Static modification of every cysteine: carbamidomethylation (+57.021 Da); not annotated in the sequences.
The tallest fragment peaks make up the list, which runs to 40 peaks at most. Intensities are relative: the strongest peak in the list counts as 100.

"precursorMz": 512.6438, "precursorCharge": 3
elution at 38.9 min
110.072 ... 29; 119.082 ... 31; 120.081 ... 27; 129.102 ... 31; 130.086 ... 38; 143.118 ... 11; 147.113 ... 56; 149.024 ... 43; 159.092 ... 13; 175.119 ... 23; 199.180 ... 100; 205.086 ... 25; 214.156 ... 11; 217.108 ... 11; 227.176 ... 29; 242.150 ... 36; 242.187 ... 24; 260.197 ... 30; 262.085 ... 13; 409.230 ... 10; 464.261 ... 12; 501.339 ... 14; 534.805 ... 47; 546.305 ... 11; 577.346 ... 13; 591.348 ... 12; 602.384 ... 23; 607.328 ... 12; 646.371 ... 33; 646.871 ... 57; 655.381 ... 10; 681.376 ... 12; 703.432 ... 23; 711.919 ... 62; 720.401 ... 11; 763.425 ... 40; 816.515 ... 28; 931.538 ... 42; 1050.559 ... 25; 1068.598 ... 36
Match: ILQLHDLTTGALLK
Assignment confidence: confident
Mods: none
Molecular formula: C70H122N18O20
Cleavages seen: 11 of 13
Species: Homo sapiens
Order taken from the database: G10-L12
Peak annotations: 110.072 -> imm. H, 129.102 -> y1-H2O, 130.086 -> y1-NH3, 147.113 -> y1, 199.180 -> a2, 214.156 -> internal-LQ-CO, 227.176 -> b2, 242.150 -> internal-LQ, 242.187 -> y2-H2O, 260.197 -> y2, 501.339 -> y5, 534.805 -> y10²⁺, 591.348 -> y11²⁺, 602.384 -> y6, 646.371 -> y12-H2O²⁺, 646.871 -> y12-NH3²⁺, 655.381 -> y12²⁺, 703.432 -> y7, 711.919 -> y13²⁺, 720.401 -> b6, 816.515 -> y8, 931.538 -> y9, 1068.598 -> y10

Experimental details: Origin (species): Homo sapiens. Sample details: run type: fraction series; strain: Hep3B; material: cells; health: hepatocellular carcinoma; method: Q Exactive, data-dependent LC-MS/MS; fraction: fraction 18. The fragments were produced by HCD.